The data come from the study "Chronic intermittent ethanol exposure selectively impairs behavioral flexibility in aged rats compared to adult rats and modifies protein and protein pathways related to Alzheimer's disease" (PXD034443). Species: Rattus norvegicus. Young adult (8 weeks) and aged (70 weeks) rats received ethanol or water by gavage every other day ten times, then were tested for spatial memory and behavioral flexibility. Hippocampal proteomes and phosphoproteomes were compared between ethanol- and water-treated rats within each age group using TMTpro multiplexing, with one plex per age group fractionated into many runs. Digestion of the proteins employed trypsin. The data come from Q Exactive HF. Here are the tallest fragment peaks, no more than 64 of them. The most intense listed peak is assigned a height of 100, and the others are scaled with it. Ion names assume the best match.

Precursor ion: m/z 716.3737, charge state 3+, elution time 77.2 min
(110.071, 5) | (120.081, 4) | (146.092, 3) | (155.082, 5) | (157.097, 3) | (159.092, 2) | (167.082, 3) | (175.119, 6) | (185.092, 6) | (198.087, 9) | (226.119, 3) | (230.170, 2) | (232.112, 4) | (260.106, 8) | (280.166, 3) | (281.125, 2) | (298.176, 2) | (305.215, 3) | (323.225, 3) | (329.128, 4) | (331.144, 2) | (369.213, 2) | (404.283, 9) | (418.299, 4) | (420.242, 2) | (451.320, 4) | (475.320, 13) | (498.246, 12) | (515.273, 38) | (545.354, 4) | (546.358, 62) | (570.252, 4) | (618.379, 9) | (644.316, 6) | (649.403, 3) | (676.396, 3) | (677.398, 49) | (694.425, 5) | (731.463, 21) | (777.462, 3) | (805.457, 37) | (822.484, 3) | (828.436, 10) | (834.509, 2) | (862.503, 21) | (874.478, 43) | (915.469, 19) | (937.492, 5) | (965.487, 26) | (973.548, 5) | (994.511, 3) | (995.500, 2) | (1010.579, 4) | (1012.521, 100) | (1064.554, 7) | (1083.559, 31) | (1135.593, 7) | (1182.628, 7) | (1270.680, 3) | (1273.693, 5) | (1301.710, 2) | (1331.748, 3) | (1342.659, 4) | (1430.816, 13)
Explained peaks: y(1) +R (175.119), y(4) +PGW (515.273), y(5) +E (644.316), y(7) +IA (828.436), y(8) +S (915.469), y(9) +P (1012.521), y(10) +A (1083.559), y(11) +V (1182.628), y(12) +C[Carbamidomethyl] (1342.659), b(1) +[TMTpro]-V (404.283), b(2) +A (475.320), b(3) +A (546.358), b(4) +M (677.398), b(5) +Q (805.457), b(6) +C[Carbamidomethyl] (965.487), b(7) +V (1064.554), b(8) +A (1135.593), y(4)-NH3 (498.246), y(9)-H2O (994.511), y(9)-NH3 (995.500), a(4) (649.403), a(5) (777.462), a(6) (937.492), PG internal (155.082), PS-CO internal (157.097), PS-H2O internal (167.082), PS internal (185.092), MQ-CO internal (232.112), MQ internal (260.106), PSI-H2O internal (280.166), PSI internal (298.176), AMQ internal (331.144), APSI internal (369.213), imm(W) (159.092), tag ion (305.215)
Suggested sequence: [TMTpro]-VAAMQC[Carbamidomethyl]VAPSIAEPGWR
Certainty: high, 99%
PTMs: a TMTpro tag on the N-terminus and carbamidomethylation on C6
Formula: C88[13C]7H152N24[15N]2O26S2
Mass error: +0.2 ppm
Intensity explained: 72%
Cleavages seen: 13 of 16
Protein match: Trafficking protein particle complex subunit 9 (Trappc9, E9PU02)
Location: 401-417
Residues whose order the peaks leave open: I11-A12, P14-W16